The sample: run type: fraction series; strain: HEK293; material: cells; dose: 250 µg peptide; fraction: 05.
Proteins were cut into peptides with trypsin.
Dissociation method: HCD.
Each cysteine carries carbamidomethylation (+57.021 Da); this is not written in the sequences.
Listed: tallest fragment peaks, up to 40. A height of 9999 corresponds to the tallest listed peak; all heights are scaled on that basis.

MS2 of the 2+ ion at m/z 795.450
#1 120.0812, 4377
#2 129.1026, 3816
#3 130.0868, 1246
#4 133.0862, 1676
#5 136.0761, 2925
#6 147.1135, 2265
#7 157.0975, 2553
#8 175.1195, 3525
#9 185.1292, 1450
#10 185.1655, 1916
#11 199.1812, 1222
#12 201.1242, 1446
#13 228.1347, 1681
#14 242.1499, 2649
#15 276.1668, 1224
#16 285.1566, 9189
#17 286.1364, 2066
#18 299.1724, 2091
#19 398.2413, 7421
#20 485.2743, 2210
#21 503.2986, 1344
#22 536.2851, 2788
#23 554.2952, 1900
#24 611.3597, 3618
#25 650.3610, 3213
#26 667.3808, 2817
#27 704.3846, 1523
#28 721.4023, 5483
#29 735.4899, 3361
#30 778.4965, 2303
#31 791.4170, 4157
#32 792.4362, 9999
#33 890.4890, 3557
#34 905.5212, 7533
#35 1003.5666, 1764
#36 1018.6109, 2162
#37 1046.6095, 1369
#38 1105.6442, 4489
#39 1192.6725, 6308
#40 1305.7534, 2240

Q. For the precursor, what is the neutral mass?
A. Applying (m/z − 1.00728) × 2 yields 1588.885 Da.

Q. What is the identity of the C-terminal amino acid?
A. Arginine, symbol R.

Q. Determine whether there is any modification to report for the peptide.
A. Yes. Mods: carbamylation on the N-terminus.

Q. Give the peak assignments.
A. y1 +R (175.1195) | y2 +T (276.1668) | y4 +QV (503.2986) | y5 +F (650.3610) | y6 +A (721.4023) | y7 +A (792.4362) | y8 +I (905.5212) | y9 +L (1018.6109) | y10 +S (1105.6442) | y11 +S (1192.6725) | y12 +L (1305.7534) | b1 +[Carbamyl]-I (157.0975) | b2 +Q (285.1566) | b3 +L (398.2413) | b4 +S (485.2743) | y6-NH3 (704.3846) | b5-H2O (554.2952) | b6-H2O (667.3808) | a1 (129.1026) | int IA (185.1292) | int LS (201.1242) | int QV (228.1347) | int QL (242.1499) | immonium F (120.0812)

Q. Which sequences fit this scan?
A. [Carbamyl]-IQLSSLIAAFQVTR, probability 99%

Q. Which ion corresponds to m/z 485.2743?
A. That's b4 at m/z 485.2743, in other words the first 4 residues (IQLS), charge 1+.

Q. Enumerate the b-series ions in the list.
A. b1, b2, b3 and b4.

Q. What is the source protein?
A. Replication factor C subunit 5 (RFC5, P40937), residues 320 to 333.